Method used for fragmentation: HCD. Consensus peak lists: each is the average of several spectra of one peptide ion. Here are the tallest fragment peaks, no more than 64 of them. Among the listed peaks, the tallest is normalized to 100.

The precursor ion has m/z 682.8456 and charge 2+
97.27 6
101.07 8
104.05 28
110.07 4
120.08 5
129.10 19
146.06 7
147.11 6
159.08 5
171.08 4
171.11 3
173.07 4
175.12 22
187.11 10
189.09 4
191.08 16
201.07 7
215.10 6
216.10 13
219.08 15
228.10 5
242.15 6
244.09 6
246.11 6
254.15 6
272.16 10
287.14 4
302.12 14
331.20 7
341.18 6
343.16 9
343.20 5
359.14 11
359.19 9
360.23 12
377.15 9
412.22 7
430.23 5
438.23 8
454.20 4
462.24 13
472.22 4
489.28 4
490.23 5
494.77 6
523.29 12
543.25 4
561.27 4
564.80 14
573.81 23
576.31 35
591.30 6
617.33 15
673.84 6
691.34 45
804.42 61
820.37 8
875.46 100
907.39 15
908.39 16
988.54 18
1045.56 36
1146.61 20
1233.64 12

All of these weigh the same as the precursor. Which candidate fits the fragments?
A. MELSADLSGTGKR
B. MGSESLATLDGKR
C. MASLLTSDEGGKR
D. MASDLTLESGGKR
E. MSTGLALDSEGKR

E = MSTGLALDSEGKR.

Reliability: firm, 99%
Fragment ions: y1 (175.12), y3 (360.23), y4 (489.28), y5 (576.31), y6 (691.34), y7 (804.42), y8 (875.46), y8++ (438.23), y9 (988.54), y9++ (494.77), y10 (1045.56), y10++ (523.29), y11 (1146.61), y11++ (573.81), y12 (1233.64), y12++ (617.33), b2 (219.08), b4 (377.15), b5 (490.23), b6 (561.27), y11-H2O++ (564.80), b2-H2O (201.07), b3-H2O (302.12), b4-H2O (359.14), b5-H2O (472.22), b6-H2O (543.25), a2 (191.08), a5 (462.24), precursor-H2O++ (673.84), internal TG (159.08), internal ST-H2O (171.08), internal GL (171.11), internal ST (189.09), internal STG-H2O (228.10), internal GLA (242.15), internal STG (246.11), internal TGL-H2O (254.15), internal TGL (272.16), internal TGLA (343.20), internal STGL (359.19), immonium M (104.05)